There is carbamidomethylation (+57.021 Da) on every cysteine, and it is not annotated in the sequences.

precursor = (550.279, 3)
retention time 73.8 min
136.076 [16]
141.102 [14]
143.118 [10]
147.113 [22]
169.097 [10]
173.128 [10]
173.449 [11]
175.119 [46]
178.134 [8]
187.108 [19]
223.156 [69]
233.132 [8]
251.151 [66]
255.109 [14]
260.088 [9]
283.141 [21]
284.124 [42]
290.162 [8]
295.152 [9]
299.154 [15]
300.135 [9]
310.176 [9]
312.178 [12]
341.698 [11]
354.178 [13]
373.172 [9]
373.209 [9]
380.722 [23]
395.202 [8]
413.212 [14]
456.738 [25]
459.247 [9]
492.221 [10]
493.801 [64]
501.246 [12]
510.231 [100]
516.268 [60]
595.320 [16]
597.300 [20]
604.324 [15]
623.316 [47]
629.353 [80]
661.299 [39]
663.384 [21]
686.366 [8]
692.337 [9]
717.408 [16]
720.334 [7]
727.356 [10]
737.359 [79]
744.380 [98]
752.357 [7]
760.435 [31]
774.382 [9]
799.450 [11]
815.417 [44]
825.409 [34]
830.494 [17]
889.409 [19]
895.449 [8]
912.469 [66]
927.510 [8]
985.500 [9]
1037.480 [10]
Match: HISGDINPADLGFHR (secure, 99%)
Molecular formula: C72H109N23O22; Monoisotopic mass: 1647.8118 Da; Explained intensity: 62%; Bond coverage: 12 of 14; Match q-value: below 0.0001; Protein match: Ribonuclease H1 N-terminal domain-containing protein (HMPREF0397_0074, D5RA39); Position in protein: 202-216; Taxon: Fusobacterium nucleatum; Observed mass: 1647.815 Da; Residues the ladder does not order: H1-I2, S3-G4
Peak annotations:
ion	m/z
internal PA-CO	141.102
internal PA	169.097
y1	175.119
a2	223.156
b2	251.151
internal SGD	260.088
internal NPA	283.141
internal PAD	284.124
y2-NH3	295.152
y2	312.178
internal ISGD	373.172
b4	395.202
y8²⁺	456.738
y3	459.247
b5-H2O	492.221
b5	510.231
y4	516.268
a6	595.320
b6	623.316
y5	629.353
b7-NH3	720.334
y6-NH3	727.356
b7	737.359
y6	744.380
y7	815.417
y8-NH3	895.449
y8	912.469

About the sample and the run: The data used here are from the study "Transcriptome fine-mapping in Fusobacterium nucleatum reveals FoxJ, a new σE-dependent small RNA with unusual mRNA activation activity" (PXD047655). The biological source of the sample is Fusobacterium nucleatum subsp. nucleatum ATCC 23726. Experimental condition: strain: ATCC 23726; material: cells; genome: NZ_CP028109.1. Protein cleavage by trypsin. Spectra from Orbitrap Fusion, fragmentation method HCD.